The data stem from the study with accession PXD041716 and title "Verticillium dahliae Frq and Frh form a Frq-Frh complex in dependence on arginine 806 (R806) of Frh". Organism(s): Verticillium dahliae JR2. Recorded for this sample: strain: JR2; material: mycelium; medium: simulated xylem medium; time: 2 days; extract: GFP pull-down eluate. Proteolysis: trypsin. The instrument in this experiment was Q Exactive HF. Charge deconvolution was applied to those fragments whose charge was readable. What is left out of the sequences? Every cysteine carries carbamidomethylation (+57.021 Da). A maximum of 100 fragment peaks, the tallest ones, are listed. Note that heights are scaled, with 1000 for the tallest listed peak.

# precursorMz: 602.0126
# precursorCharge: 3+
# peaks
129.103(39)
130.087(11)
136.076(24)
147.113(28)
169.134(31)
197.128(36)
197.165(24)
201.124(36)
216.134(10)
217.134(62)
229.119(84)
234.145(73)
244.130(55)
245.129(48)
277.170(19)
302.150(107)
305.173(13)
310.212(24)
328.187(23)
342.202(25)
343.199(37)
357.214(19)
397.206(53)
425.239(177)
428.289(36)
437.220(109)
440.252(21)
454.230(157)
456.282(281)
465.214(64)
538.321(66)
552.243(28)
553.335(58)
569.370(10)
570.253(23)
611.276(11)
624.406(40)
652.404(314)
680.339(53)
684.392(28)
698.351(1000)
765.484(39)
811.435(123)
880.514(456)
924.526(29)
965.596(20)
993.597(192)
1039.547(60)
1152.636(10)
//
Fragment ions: 147.113 y1 +K | 234.145 y2 +S | 397.206 y3 +Y | 454.230 y4 +G | 698.351 y6 +PF | 811.435 y7 +L | 924.526 y8 +L | 1039.547 y9 +D | 1152.636 y10 +I | 244.130 b2 +KD | 343.199 b3 +V | 456.282 b4 +I | 553.335 b5 +P | 277.170 b5++ | 652.404 b6 +V | 765.484 b7 +I | 880.514 b8 +D | 993.597 b9 +L | 129.103 y1-H2O | 130.087 y1-NH3 | 680.339 y6-H2O | 216.134 a2 | 428.289 a4 | 624.406 a6 | 169.134 int PV-CO | 197.128 int PV | 201.124 int ID-CO | 217.134 int PF-CO | 229.119 int ID | 245.129 int PF | 302.150 int PFG | 310.212 int VIP | 328.187 int DVI | 342.202 int IDL | 425.239 int DVIP | 465.214 int PFGY | 538.321 int PVIDL | 552.243 int PFGYS | 136.076 immonium Y
Rank 1: KDVIPVIDLLPFGYSK
Conf.: confident, 99%
Competing matches: none found
Molecular formula: C87H138N18O23
Theoretical neutral mass: 1803.0182 Da
Precursor error: -1.2 ppm
Matched intensity: 94%
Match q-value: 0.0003
Neutral mass: 1803.016 Da
Order taken from the database: K1-D2, P11-F12